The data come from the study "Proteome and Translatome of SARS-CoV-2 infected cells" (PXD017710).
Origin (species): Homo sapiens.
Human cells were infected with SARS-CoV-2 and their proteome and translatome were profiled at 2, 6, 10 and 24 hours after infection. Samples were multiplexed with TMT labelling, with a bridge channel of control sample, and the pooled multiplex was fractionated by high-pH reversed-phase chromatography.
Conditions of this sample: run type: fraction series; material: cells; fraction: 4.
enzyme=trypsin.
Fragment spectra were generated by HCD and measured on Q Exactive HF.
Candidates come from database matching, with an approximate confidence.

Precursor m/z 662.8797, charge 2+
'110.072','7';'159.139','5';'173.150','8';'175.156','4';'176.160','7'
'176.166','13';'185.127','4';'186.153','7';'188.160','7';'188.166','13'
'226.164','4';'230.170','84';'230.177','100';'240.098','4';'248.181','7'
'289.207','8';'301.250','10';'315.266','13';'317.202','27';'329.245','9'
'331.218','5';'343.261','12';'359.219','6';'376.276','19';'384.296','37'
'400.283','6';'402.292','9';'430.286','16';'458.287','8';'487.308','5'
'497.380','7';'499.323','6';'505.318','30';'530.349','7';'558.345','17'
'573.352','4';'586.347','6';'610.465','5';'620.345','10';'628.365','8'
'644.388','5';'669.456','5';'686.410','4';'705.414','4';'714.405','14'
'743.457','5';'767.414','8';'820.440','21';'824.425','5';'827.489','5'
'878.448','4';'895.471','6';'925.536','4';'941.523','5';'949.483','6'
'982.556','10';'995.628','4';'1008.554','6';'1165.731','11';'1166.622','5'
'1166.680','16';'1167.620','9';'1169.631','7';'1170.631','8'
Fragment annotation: y1 +K(tmt) = 376.276 | y2 +E = 505.318 | y3 +D = 620.345 | y4 +F = 767.414 | y5 +Q = 895.471 | y6 +L = 1008.554 | b1 +(tmt)-S = 317.202 | b2 +L = 430.286 | b3 +Q = 558.345 | b4 +F = 705.414 | b5 +D = 820.440 | b6 +E = 949.483 | y2-H2O = 487.308 | y5-NH3 = 878.448 | a1 = 289.207 | a2 = 402.292 | a3 = 530.349 | intact tag = 230.170
Peptide call: (tmt)-SLQFDEK(tmt)
Confidence: high, 99%
Mods: a TMT 6/10/11-plex tag on the N-terminus and a TMT 6/10/11-plex tag on K7 | Monoisotopic mass: 1323.7440 Da | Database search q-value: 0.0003 | Residues whose order the peaks leave open: none